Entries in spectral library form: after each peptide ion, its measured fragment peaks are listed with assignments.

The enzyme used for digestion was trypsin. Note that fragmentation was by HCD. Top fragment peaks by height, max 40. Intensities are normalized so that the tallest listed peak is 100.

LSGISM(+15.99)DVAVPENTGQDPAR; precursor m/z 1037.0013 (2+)
  120.500, 5
  120.612, 2
  175.119, 3 [y1]
  240.134, 5 [b3-H2O]
  258.145, 4 [b3]
  343.206, 24 [y3]
  350.102, 4 [SM(+15.99)D internal]
  421.179, 2
  449.169, 3 [SM(+15.99)DV internal]
  502.196, 3
  520.207, 4
  601.267, 2
  607.239, 2
  619.277, 3
  643.315, 2 [y6]
  688.297, 2
  702.309, 2 [b7-H2O]
  706.307, 3
  720.324, 4 [b7]
  742.297, 2
  759.334, 2
  777.347, 3
  791.391, 3
  801.382, 2 [b8-H2O]
  819.391, 3 [b8]
  858.408, 5 [y8]
  872.420, 3 [b9-H2O]
  876.414, 3
  890.429, 5 [b9]
  971.487, 2 [b10-H2O]
  989.498, 3 [b10]
  1067.479, 3 [y10-NH3]
  1084.503, 100 [y10]
  1183.571, 16 [y11]
  1254.608, 25 [y12]
  1353.677, 6 [y13]
  1468.706, 7 [y14]
  1638.774, 4 [y16-CH4SO]
  1702.776, 4 [y16]
  1703.749, 2
Reliability: very strong

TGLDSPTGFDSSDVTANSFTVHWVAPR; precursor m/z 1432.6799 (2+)
  159.246, 9
  175.119, 18 [y1]
  272.171, 70 [y2]
  343.209, 86 [y3]
  442.277, 45 [y4]
  474.219, 12 [b5]
  518.224, 29 [PTGFD internal]
  605.255, 15 [PTGFDS internal]
  628.357, 74 [y5]
  672.320, 9 [b7]
  711.331, 8 [b8-H2O]
  765.416, 100 [y6]
  807.315, 17
  858.402, 12 [b9-H2O]
  864.484, 27 [y7]
  876.411, 16 [b9]
  965.535, 31 [y8]
  991.436, 19 [b10]
  1097.028, 9 [y20++]
  1112.601, 19 [y9]
  1196.069, 58 [y22++]
  1199.633, 33 [y10]
  1239.587, 51 [y23++]
  1280.530, 14 [b13]
  1297.102, 9 [b25++]
  1313.675, 41 [y11]
  1379.596, 9 [b14]
  1384.713, 41 [y12]
  1415.166, 11
  1423.676, 29 [precursor-H2O++]
  1485.760, 71 [y13]
  1584.829, 39 [y14]
  1699.862, 22 [y15]
  1700.842, 14
  1786.896, 20 [y16]
  1787.876, 14
  1873.918, 39 [y17]
  1988.943, 27 [y18]
  2136.002, 10 [y19]
  2193.032, 10 [y20]
Reliability: very strong

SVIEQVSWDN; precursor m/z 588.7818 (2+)
  120.081, 40
  129.102, 30
  130.065, 23
  130.086, 15
  133.061, 100 [y1]
  136.076, 18
  147.113, 18
  159.092, 41 [imm W]
  159.113, 52 [a2]
  175.119, 19
  183.149, 23
  187.087, 10
  187.107, 42 [b2]
  187.143, 24
  201.123, 53
  215.139, 16 [IE-CO internal]
  228.135, 10 [QV internal]
  229.118, 11
  230.077, 22 [y2-H2O]
  231.061, 30 [y2-NH3]
  240.097, 10 [EQ-H2O internal]
  242.150, 21
  243.133, 25 [IE internal]
  246.124, 29 [SW-CO internal]
  248.088, 53 [y2]
  258.109, 18 [EQ internal]
  274.118, 36 [SW internal]
  285.087, 12
  300.193, 20 [b3]
  302.113, 15 [WD internal]
  371.193, 30 [IEQ internal]
  389.146, 23 [SWD internal]
  429.235, 15 [b4]
  539.285, 9 [b5-H2O]
  557.293, 16 [b5]
  686.366, 19
  701.320, 11
  821.422, 13
  976.447, 12
  1099.577, 13
Reliability: very strong